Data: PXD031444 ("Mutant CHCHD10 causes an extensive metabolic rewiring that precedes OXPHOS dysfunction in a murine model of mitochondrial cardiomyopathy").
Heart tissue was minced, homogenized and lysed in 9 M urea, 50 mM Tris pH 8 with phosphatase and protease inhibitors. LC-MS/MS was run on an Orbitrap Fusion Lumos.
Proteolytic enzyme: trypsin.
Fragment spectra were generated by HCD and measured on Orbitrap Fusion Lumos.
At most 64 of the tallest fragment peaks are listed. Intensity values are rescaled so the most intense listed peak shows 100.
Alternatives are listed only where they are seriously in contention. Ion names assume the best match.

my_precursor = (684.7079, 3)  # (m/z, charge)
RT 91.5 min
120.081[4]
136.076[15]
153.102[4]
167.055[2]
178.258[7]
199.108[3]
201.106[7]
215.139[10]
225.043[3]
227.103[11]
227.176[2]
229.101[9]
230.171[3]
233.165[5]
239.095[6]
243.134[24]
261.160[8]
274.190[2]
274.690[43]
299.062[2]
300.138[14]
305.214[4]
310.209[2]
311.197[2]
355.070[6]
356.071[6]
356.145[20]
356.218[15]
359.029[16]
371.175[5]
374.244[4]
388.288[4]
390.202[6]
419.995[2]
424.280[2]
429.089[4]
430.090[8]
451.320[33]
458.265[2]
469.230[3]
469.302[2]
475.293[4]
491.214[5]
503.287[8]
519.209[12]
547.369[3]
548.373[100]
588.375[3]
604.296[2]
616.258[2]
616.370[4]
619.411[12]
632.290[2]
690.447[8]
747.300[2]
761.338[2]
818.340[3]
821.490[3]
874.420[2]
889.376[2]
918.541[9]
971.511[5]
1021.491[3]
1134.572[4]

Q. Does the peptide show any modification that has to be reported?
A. Yes. To report: a TMTpro tag on K15.

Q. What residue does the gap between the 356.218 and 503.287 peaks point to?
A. A residue mass of 147.068, that of phenylalanine (F), matches the observed gap of 147.069.

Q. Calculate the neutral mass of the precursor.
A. It is 2051.102 Da, since (m/z − 1.00728) × 3 gives that value.

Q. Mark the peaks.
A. y1 +K(tmtpro) 451.320 | y2 +P 548.373 | y2 2+ 274.690 | y3 +A 619.411 | y3 2+ 310.209 | y4 +A 690.447 | y5 +M 821.490 | y6 +P 918.541 | b2 +LE 243.134 | b3 +L 356.218 | b4 +F 503.287 | b5 +L 616.370 | b8 +PEE 971.511 | b9 +Y 1134.572 | a2 215.139 | a4 475.293 | a5 588.375 | int PE-CO 199.108 | int PM-CO 201.106 | int PE 227.103 | int PM 229.101 | int LF-CO 233.165 | int LF 261.160 | int PMA 300.138 | int PEE 356.145 | int PMAA 371.175 | int LFL 374.244 | int ELF 390.202 | int LPEE 469.230 | int PEEY 519.209 | int PEEYP 616.258 | int PEEYPM 747.300 | imm(F) 120.081 | imm(Y) 136.076 | tag ion 305.214

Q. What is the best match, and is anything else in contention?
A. LELFLPEEYPMAAPK(tmtpro)
Confidence: 99%